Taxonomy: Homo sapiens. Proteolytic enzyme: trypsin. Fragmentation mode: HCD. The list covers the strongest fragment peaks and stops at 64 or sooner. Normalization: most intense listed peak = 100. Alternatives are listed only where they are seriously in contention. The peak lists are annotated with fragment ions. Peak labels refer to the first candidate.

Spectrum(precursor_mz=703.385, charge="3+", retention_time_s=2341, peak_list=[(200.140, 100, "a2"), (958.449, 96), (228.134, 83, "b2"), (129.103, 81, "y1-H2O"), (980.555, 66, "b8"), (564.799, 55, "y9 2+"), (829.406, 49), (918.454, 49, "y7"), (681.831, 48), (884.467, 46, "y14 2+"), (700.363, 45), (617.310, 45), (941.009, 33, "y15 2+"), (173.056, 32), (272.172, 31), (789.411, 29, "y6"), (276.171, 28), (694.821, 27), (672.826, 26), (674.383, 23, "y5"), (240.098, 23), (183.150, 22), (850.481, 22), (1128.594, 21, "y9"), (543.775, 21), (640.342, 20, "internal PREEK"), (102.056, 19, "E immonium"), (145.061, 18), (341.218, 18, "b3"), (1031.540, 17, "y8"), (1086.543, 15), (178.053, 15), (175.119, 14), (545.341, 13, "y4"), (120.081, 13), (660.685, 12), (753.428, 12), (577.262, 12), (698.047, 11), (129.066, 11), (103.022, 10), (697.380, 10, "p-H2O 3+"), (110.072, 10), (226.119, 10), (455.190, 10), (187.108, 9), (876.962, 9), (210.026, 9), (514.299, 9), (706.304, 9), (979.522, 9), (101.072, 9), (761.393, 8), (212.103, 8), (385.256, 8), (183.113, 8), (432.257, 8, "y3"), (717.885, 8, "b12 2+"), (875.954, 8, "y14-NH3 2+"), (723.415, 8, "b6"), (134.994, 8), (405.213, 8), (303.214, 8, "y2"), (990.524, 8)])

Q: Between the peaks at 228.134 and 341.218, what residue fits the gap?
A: Between the peaks lies a gap of 113.084, matching leucine or isoleucine (L/I), for which the residue mass is 113.084.

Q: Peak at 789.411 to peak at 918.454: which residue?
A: A difference of 129.043 is observed; it matches glutamate (E), residue mass 129.043.

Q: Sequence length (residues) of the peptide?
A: 17 amino acid residues.

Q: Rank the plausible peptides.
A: NIIPREEKPIEDEIERK, probability 0.99

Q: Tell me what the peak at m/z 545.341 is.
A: The annotation at m/z 545.341 is y4, which stands for the last 4 residues (IERK), charge 1+.

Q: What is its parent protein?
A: AT-rich interactive domain-containing protein 4B (ARID4B, Q4LE39), residues 446 to 462.